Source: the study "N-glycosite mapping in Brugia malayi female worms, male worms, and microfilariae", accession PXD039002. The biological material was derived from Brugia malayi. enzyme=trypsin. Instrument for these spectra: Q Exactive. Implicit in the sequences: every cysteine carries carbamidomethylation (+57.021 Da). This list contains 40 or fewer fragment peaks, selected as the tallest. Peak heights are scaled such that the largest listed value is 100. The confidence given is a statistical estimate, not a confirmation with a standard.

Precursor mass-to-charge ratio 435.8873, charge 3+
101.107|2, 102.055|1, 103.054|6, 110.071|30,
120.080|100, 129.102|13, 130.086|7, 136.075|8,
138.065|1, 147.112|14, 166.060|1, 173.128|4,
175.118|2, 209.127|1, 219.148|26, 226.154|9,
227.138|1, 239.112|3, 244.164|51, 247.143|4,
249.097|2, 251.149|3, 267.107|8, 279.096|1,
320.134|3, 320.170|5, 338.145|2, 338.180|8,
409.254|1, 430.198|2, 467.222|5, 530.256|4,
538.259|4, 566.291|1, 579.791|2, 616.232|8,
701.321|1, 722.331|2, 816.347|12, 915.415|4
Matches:
1. FVSLHEAYDPK: firm
Elemental formula: C61H88N14O18; Calculated mass: 1304.6401 Da; Error: -0.0 ppm; Bonds covered: 6 of 10; Organism: Brugia malayi
Peak assignments: y1 147.112; y2 244.164; y6 722.331; y7²⁺ 430.198; y9²⁺ 530.256; y10²⁺ 579.791; b2 247.143; y1-H2O 129.102; y1-NH3 130.086; y2-H2O 226.154; y2-NH3 227.138; a2 219.148; int. HE-CO 239.112; int. HE-H2O 249.097; int. LH 251.149; int. HE 267.107; int. YD 279.096; int. HEA-H2O 320.134; int. SLH-H2O 320.170; int. HEA 338.145; int. SLH 338.180; int. SLHE 467.222; imm. K 101.107; imm. E 102.055; imm. H 110.071; imm. F 120.080; imm. Y 136.075